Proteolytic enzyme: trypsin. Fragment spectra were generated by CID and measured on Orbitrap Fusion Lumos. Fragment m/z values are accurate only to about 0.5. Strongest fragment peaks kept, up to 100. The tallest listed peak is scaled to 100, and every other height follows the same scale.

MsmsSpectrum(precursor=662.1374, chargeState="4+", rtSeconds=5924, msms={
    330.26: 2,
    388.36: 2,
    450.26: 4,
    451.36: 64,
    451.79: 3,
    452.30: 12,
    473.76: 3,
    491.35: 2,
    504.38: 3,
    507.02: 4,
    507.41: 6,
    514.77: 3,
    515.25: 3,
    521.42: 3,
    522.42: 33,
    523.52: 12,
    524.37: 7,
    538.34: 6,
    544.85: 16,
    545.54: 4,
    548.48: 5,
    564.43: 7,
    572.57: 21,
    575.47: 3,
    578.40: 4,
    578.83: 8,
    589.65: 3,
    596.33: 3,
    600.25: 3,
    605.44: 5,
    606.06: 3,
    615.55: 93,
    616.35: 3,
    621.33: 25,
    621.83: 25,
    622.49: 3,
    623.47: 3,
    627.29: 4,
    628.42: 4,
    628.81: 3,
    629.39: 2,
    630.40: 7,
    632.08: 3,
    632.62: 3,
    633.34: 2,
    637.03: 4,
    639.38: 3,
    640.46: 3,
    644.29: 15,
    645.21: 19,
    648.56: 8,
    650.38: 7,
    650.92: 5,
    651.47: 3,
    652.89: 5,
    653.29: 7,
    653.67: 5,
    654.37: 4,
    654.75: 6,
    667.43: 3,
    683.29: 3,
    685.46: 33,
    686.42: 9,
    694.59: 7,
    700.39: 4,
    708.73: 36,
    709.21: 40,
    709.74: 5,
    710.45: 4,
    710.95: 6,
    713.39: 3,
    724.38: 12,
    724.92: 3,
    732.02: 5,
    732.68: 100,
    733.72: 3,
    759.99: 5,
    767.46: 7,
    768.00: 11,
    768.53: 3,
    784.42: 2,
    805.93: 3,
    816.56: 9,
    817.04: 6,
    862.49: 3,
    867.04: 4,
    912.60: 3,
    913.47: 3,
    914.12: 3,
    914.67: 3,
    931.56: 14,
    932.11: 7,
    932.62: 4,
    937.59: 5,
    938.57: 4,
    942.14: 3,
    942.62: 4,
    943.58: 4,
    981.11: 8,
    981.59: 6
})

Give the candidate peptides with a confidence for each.
[TMTpro]-GEPEK[TMTpro]LGQALTEVYAK[TMTpro] [confident]

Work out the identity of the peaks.
y1 = 451.36 | b2 = 491.35 | y2 = 522.42 | y2 M+1 = 523.52 | y3 = 685.46 | y3 M+1 = 686.42 | b8 2+ = 724.38 | y4 = 784.42 | b10 2+ = 816.56 | b12 2+ = 931.56 | b13 2+ = 981.11